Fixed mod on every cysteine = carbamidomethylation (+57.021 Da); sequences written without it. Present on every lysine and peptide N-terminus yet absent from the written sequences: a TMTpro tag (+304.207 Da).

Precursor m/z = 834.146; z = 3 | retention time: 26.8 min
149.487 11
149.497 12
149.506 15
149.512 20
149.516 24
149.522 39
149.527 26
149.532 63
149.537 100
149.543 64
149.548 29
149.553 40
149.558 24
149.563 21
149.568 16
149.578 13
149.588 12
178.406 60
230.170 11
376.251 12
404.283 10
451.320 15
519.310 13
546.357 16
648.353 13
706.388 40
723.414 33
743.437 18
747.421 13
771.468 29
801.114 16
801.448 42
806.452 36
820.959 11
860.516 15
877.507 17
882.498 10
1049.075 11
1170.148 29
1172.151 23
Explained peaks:
451.320 y1 +K
860.516 y5
877.507 y11++
1049.075 y14++ +DEV
404.283 b1 +V
519.310 b2 +D
648.353 b3 +E
747.421 b4 +V
820.959 b10++
Best match: VDEVPDGAVKPPTNK and a sodium ion in place of a proton (+21.982 Da), position not fixed by the fragments
Match probability: 0.40

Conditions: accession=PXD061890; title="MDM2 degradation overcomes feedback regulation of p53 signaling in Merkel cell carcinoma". Species: Homo sapiens. Protein cleavage by trypsin. MS instrument: Orbitrap Fusion Lumos | fragmentation: HCD.